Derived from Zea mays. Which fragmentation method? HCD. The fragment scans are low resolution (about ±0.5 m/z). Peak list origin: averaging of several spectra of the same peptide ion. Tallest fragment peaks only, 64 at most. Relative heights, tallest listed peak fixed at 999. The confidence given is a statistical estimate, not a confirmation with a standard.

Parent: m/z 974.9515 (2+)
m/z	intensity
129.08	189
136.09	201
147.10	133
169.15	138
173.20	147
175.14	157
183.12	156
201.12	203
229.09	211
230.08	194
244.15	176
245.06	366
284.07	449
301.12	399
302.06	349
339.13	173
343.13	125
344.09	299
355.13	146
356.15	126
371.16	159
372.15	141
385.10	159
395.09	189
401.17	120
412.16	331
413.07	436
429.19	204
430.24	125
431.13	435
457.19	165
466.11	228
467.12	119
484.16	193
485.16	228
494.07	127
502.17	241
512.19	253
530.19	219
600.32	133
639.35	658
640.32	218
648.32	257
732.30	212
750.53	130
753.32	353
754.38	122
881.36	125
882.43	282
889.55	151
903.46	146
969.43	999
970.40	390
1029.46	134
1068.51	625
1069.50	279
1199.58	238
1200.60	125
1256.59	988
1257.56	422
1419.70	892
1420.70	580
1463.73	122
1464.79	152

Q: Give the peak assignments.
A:
y9	969.43
y12	1256.59
y13	1419.70
y6	639.35
y10	1068.51
y13 iso1	1420.70
b3-H2O	284.07
b4-H2O	413.07
b4	431.13
y12 iso1	1257.56
y3	301.12
y9 iso1	970.40
y7	753.32
y4-NH3	412.16
y8	882.43
y10 iso1	1069.50
b5-H2O	512.19
a5	502.17
y11	1199.58
y9(2+)	485.16
b5	530.19
y6 iso1	640.32
b7-H2O	732.30
y4	429.19
Y immonium	136.09
y1-H2O	129.08
y2	244.15
b2-H2O	169.15
y11(2+)	600.32
y1	147.10
b8	881.36
y11 iso1	1200.60
y7 iso1	754.38

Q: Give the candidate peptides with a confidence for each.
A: EGDEVYGMVSENPLQGPK (secure)

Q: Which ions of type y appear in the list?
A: y1, y2, y3, y4, y6, y7, y8, y9, y10, y11, y12 and y13.